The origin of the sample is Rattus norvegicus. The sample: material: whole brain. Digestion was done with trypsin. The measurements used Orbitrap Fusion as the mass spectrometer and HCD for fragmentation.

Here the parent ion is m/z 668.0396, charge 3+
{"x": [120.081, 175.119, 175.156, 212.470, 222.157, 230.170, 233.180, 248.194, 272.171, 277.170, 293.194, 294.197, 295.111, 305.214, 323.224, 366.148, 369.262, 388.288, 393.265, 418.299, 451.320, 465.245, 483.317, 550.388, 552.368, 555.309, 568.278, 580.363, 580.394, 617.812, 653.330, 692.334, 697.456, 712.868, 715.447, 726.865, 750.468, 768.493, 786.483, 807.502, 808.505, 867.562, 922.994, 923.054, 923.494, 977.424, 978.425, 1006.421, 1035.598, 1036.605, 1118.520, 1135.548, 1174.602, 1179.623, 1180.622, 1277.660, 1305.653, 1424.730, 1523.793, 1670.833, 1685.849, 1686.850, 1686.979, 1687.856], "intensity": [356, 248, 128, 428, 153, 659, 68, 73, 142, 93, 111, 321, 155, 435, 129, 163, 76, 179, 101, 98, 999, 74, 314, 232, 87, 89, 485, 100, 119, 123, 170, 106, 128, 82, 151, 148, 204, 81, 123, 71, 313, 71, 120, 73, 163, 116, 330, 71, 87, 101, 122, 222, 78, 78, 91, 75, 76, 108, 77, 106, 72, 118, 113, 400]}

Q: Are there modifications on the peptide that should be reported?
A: Yep: a TMTpro tag on the N-terminus, carbamidomethylation on C1 and a TMTpro tag on K13.

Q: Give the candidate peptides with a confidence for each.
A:
1. [+304.2071]-C[+57.0215]LRDGGGDVAFVK[+304.2071] (99%)

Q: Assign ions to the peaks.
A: 451.320 -> y(1), 550.388 -> y(2), 697.456 -> y(3), 768.493 -> y(4), 867.562 -> y(5), 465.245 -> b(1), 1135.548 -> b(8), 568.278 -> b(8)(2+), 617.812 -> b(9)(2+), 1305.653 -> b(10), 653.330 -> b(10)(2+), 726.865 -> b(11)(2+), 1118.520 -> b(8)-17, 1277.660 -> a(10), 120.081 -> imm F, 305.214 -> tag ion

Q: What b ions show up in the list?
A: b1, b8, b9, b10 and b11.

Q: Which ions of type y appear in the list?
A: y1, y2, y3, y4 and y5.

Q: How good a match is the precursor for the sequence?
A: Computed m/z 668.0394, giving +0.3 ppm error.

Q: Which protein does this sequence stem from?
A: Serotransferrin (Tf, P12346), residues 213 to 225 (not unique: other genes encoding it, 1).